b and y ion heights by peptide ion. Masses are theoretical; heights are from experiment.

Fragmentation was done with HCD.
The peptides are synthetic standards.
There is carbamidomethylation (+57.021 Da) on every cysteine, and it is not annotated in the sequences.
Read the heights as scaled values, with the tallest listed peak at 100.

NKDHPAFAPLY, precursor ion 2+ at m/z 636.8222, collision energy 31
182.081 42 y1
243.145 4 b2
295.165 19 y2
296.646 1 b5++
332.164 7 b6++
358.172 5 b3
392.218 91 y3
405.698 10 b7++
441.217 52 b8++
463.255 14 y4
489.743 94 b9++
495.231 33 b4
546.285 30 b10++
592.284 8 b5
610.324 1 y5
663.321 9 b6
778.413 7 y7
810.389 18 b7
881.426 100 b8
978.479 2 b9
1030.499 3 y9
1091.563 18 b10

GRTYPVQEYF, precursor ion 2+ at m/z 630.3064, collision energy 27
166.086 23 y1
288.150 7 b5++
315.178 1 b3
329.150 28 y2
337.685 4 b6++
401.714 16 b7++
458.192 2 y3
466.235 25 b8++
478.241 17 b4
547.767 4 b9++
575.294 2 b5
586.251 2 y4
674.362 34 b6
782.372 4 y6
802.421 35 b7
931.463 100 b8
1094.526 19 b9

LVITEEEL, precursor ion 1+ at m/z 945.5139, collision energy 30
132.102 19 y1
213.160 100 b2
261.145 7 y2
326.244 24 b3
390.187 7 y3
427.292 24 b4
519.230 9 y4
620.277 6 y5
685.377 11 b6
814.419 10 b7

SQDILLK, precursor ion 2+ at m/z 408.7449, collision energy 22
147.113 15 y1
216.098 40 b2
260.197 13 y2
331.125 8 b3
365.229 9 y6++
373.281 11 y3
444.209 5 b4
486.365 10 y4
557.293 5 b5
601.392 100 y5
670.377 2 b6
729.451 5 y6

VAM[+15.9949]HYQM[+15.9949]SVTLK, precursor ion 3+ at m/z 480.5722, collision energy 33
147.113 79 y1
171.113 35 b2
260.197 46 y2
318.148 32 b3
361.245 65 y3
373.668 6 b6++
447.186 4 b7++
455.207 15 b4
460.313 22 y4
490.702 4 b8++
547.345 42 y5
561.784 100 y9++
618.270 10 b5
635.302 32 y10++
670.820 67 y11++
694.380 22 y6
746.329 14 b6
822.439 26 y7
980.396 10 b8
985.502 44 y8
1122.561 22 y9

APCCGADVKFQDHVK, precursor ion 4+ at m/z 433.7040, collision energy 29
147.113 43 y1
169.097 19 b2
192.124 12 y3++
246.181 19 y2
329.128 15 b3
334.191 53 y8+++
383.240 29 y3
387.201 42 y6++
451.248 71 y7++
489.158 4 b4
498.267 23 y4
500.782 58 y8++
521.906 12 y13+++
546.180 48 b5
554.257 5 y14+++
558.296 48 y9++
593.814 16 y10++
622.325 20 y11++
626.326 28 y5
702.340 4 y12++
732.244 19 b7
773.394 100 y6
782.356 5 y13++
901.489 18 y7

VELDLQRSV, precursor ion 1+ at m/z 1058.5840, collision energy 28
229.118 7 b2
342.202 2 b3
361.219 3 y3
457.229 10 b4
489.278 4 y4
570.313 5 b5
602.362 100 y5
698.372 5 b6
717.389 5 y6
830.473 45 y7
854.473 23 b7
941.505 8 b8
959.516 48 y8

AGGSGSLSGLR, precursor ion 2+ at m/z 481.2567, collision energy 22
129.066 20 b2
175.119 9 y1
186.087 18 b3
273.119 29 b4
288.203 2 y2
330.141 12 b5
345.224 27 y3
388.717 9 y8++
417.173 7 b6
417.227 37 y9++
432.257 100 y4
445.738 34 y10++
530.257 13 b7
545.341 50 y5
617.289 5 b8
632.373 45 y6
689.394 83 y7
776.426 26 y8
787.394 2 b10
833.448 28 y9
890.469 13 y10

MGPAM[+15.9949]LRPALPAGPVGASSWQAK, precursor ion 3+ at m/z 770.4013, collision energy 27
147.113 9 y1
189.069 4 b2
218.150 7 y2
286.122 2 b3
346.208 4 y3
357.159 2 b4
471.238 9 b9++
504.194 4 b5
515.769 71 y10++
527.780 40 b10++
532.288 7 y4
544.280 29 y11++
576.307 16 b11++
579.799 2 y12++
611.825 20 b12++
617.279 4 b6
619.320 11 y5
628.325 100 y13++
640.336 40 b13++
684.867 9 y14++
688.862 9 b14++
706.352 24 y6
738.397 16 b15++
766.907 7 b16++
768.912 7 y16++
773.380 9 b7
777.389 18 y7
802.426 4 b17++
834.410 84 y8
846.963 11 y17++
903.505 11 y18++
933.479 20 y9
941.470 9 b9
977.022 11 y19++
1012.541 4 y20++
1030.532 42 y10
1054.554 82 b10
1061.067 4 y21++
1087.553 33 y11
1089.578 16 y22++
1158.590 20 y12
1222.644 20 b12
1255.643 27 y13
1279.665 33 b13